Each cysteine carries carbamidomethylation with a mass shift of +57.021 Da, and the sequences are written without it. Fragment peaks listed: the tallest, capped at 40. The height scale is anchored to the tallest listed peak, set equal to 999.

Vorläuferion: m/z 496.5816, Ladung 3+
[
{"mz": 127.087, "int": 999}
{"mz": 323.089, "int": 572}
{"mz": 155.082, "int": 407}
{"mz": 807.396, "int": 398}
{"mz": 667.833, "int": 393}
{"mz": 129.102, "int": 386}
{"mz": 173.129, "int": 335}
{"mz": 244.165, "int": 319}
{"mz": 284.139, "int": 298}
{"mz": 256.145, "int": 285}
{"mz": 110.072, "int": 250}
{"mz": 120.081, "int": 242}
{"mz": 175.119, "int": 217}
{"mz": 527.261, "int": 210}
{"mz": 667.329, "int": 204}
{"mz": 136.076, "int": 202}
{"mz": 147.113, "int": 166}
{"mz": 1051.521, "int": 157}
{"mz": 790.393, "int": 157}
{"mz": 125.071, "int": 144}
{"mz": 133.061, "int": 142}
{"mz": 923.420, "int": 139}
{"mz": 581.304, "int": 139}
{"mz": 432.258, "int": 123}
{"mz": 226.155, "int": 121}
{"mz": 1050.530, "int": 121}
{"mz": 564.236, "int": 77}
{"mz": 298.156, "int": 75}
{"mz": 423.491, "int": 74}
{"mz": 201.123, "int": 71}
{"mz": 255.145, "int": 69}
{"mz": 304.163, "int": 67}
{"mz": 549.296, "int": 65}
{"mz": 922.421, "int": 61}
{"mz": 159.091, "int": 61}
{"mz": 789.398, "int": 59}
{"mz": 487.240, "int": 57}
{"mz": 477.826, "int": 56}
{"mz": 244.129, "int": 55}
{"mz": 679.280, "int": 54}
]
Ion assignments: 147.11 -> y1 +K, 244.17 -> y2 +P, 581.30 -> y5 +AEH, 807.40 -> y7 +PE, 922.42 -> y8 +D, 1050.53 -> y9 +K, 667.33 -> y11^2 +PW, 155.08 -> b2 +GP, 129.10 -> y1-18, 226.16 -> y2-18, 127.09 -> a2, 527.26 -> int PWKD, 110.07 -> H immonium, 159.09 -> W immonium
Ranked matches:
* GPPWKDPEAEHPK (99%)
Formula: C68H98N18O20 | Share of listed intensity explained: 48% | Cleavages seen: 7 of 12 | Species: Homo sapiens

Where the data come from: Species of origin: Homo sapiens. Experimental condition: strain: COLO320. Protease for the digest: trypsin. Fragmentation mode: HCD.